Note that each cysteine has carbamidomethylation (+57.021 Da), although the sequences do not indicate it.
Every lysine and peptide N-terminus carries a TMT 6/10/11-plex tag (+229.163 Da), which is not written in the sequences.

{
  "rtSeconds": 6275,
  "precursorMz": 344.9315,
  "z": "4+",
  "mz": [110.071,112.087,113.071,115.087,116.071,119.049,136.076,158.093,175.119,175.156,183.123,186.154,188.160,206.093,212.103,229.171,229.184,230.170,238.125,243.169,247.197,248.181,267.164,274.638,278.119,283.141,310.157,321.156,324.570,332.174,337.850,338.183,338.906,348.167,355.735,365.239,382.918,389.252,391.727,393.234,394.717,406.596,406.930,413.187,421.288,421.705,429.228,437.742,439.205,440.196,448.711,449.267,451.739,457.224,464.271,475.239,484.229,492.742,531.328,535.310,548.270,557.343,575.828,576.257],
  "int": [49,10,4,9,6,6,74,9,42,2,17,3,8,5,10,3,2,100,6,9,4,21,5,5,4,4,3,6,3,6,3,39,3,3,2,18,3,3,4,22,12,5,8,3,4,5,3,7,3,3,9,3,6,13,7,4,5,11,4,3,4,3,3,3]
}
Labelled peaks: immonium H at 110.071; immonium R-17 at 112.087; immonium Y at 136.076; y1-17 at 158.093; y1 at 175.119; intact tag at 230.170; y3^2 at 238.125; y2-17 at 321.156; y2 at 338.183; a1 at 365.239; b1 at 393.234; b5^2 at 394.717; y6-17^2 at 413.187; y6^2 at 421.705; internal-AD(-h2o)RN at 439.205; y7-17^2 at 448.711; b6^2 at 451.739; y7^2 at 457.224; b2 at 464.271; y3 at 475.239; y8-17^2 at 484.229; y8^2 at 492.742; b3 at 535.310
Hits:
#1 YAAD(-h2o)RNHYR (highly likely, 85%)
Modified residues: dehydration on D4
Elemental formula: C58[13C]4H90N19[15N]O16
Calculated mass: 1375.6948 Da
Precursor error: +1.5 ppm
Species: Mus musculus
Residues the ladder does not order: D4-R5

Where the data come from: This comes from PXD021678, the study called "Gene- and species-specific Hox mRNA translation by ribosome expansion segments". The specimen is from Mus musculus. Sample conditions: strain: C3H/10T1/2; material: cell lysate; extract: 4xS1m aptamer RNA pulldown, RNase A eluate. Cleavage enzyme: trypsin. Setup: LTQ Orbitrap Elite, HCD.